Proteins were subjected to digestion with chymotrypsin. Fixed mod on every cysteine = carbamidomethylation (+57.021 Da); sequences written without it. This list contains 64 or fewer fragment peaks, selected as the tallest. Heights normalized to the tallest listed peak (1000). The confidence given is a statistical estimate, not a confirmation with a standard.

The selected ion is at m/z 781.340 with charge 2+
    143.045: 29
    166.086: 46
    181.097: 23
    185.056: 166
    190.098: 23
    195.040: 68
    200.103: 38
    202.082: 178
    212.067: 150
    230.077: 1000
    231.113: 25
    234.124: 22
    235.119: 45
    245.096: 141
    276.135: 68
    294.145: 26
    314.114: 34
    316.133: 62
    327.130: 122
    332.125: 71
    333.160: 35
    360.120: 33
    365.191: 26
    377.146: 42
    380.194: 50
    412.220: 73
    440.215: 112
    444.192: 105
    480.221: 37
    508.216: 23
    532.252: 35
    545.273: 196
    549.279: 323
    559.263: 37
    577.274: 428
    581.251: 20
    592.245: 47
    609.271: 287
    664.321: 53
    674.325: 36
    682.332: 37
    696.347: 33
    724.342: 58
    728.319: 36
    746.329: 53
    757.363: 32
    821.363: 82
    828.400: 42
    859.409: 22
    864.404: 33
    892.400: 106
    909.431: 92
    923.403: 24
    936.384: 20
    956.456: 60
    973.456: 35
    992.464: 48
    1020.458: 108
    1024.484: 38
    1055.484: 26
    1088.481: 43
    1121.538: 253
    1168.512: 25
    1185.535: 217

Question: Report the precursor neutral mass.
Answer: A neutral mass of 1560.665 Da follows from (m/z − 1.00728) × 2.

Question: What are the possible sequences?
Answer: DNFPDNLHPM[Oxidation]AQF
Posterior probability: 99%

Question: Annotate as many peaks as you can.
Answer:
166.086	y1+ +F
294.145	y2+ +Q
609.271	y5+ +PM[Oxidation]A
746.329	y6+ +H
859.409	y7+ +L
973.456	y8+ +N
1088.481	y9+ +D
1185.535	y10+ +P
230.077	b2+ +DN
377.146	b3+ +F
276.135	y2-H2O+
545.273	y5-CH4SO+
592.245	y5-NH3+
682.332	y6-CH4SO+
1024.484	y9-CH4SO+
1121.538	y10-CH4SO+
1168.512	y10-NH3+
212.067	b2-H2O+
360.120	b3-NH3+
936.384	b8-NH3+
202.082	a2+
316.133	int(PM[Oxidation]A)
327.130	int(PDN)
365.191	int(NLH)
440.215	int(PDNL)
444.192	int(PM[Oxidation]AQ)
480.221	int(DNLH)
577.274	int(PDNLH)
674.325	int(PDNLHP)

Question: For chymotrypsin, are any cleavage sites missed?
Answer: 1 altogether: after L7.

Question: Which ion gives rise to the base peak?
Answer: m/z 230.077 is labelled b2+, which refers to the first 2 residues (DN), charge 1+.